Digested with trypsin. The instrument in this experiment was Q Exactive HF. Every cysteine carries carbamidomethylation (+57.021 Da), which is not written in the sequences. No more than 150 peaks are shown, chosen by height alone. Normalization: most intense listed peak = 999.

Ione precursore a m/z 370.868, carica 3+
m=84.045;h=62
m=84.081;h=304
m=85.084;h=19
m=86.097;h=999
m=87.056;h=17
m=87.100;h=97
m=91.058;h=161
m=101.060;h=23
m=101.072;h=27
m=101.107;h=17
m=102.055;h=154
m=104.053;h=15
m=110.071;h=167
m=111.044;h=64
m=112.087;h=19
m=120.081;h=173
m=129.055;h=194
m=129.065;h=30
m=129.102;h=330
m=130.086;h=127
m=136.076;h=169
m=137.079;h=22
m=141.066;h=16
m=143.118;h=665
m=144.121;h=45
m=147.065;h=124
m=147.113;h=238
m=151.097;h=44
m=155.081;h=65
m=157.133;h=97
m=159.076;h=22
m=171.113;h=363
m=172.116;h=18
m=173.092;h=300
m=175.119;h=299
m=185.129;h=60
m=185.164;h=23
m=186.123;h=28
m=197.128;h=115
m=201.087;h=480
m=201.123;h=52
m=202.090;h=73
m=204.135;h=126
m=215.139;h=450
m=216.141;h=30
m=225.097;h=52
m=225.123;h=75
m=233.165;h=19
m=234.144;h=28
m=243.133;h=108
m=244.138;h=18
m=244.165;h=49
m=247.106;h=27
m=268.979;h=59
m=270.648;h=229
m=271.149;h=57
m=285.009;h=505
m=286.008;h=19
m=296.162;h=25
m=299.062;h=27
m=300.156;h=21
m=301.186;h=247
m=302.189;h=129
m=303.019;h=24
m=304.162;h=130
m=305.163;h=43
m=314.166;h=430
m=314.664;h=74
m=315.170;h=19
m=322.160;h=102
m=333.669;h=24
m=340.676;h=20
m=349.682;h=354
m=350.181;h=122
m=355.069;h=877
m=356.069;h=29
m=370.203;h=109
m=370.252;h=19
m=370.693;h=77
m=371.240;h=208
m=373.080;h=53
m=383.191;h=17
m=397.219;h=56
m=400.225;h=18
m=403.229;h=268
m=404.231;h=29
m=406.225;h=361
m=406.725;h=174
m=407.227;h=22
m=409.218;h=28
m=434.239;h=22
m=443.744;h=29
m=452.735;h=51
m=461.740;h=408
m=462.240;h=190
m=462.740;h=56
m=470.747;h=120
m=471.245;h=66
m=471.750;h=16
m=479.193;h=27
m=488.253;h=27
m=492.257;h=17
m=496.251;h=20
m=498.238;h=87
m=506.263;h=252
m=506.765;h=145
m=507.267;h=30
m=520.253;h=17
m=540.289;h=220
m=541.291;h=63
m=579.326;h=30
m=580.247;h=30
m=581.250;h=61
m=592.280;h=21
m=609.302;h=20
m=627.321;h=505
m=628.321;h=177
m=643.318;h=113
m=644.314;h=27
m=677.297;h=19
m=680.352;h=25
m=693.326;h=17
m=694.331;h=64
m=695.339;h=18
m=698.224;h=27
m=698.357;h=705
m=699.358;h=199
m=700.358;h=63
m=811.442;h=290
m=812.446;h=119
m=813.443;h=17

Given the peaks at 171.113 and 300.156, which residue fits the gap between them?
That is a gap of 129.043, so it matches glutamate (E) (residue mass 129.043).

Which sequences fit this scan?
VAELASHVER
Confidence in the match: very high
Not ruled out: -

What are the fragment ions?
175.119 (y(1)) | 304.162 (y(2)) | 403.229 (y(3)) | 540.289 (y(4)) | 270.648 (y(4)++) | 627.321 (y(5)) | 314.166 (y(5)++) | 698.357 (y(6)) | 349.682 (y(6)++) | 811.442 (y(7)) | 406.225 (y(7)++) | 470.747 (y(8)++) | 506.263 (y(9)++) | 171.113 (b(2)) | 300.156 (b(3)) | 680.352 (y(6)-H2O) | 340.676 (y(6)-H2O++) | 397.219 (y(7)-H2O++) | 461.740 (y(8)-H2O++) | 143.118 (a(2)) | 141.066 (AS-H2O internal) | 157.133 (LA-CO internal) | 159.076 (AS internal) | 173.092 (AE-CO internal) | 185.129 (LA internal) | 201.087 (AE internal) | 215.139 (EL-CO internal) | 225.097 (SH internal) | 225.123 (EL-H2O internal) | 243.133 (EL internal) | 409.218 (LASH internal) | 84.045 (immonium E-H2O) | 86.097 (immonium L/I) | 102.055 (immonium E) | 110.071 (immonium H) | 112.087 (immonium R-NH3) | 87.100 (immonium L/I iso1) | 144.121 (a(2) iso1) | 172.116 (b(2) iso1) | 202.090 (AE internal iso1) | 216.141 (EL-CO internal iso1) | 244.138 (EL internal iso1) | 271.149 (y(4)++ iso1) | 305.163 (y(2) iso1) | 350.181 (y(6)++ iso1) | 404.231 (y(3) iso1) | 406.725 (y(7)++ iso1) | 407.227 (y(7)++ iso2) | 462.240 (y(8)-H2O++ iso1) | 462.740 (y(8)-H2O++ iso2) | 471.245 (y(8)++ iso1) | 471.750 (y(8)++ iso2) | 506.765 (y(9)++ iso1) | 507.267 (y(9)++ iso2) | 541.291 (y(4) iso1) | 628.321 (y(5) iso1) | 699.358 (y(6) iso1) | 700.358 (y(6) iso2) | 812.446 (y(7) iso1) | 813.443 (y(7) iso2)

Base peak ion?
For m/z 86.097, the assignment is immonium L/I: the immonium ion of leucine or isoleucine.

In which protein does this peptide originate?
Thioredoxin domain-containing protein 9 (A0A7M7QD02), residues 9 to 18.

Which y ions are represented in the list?
y1, y2, y3, y4, y5, y6, y7, y8 and y9.

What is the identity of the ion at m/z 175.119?
At m/z 175.119 the ion is y(1), which denotes the last residue (R), charge 1+.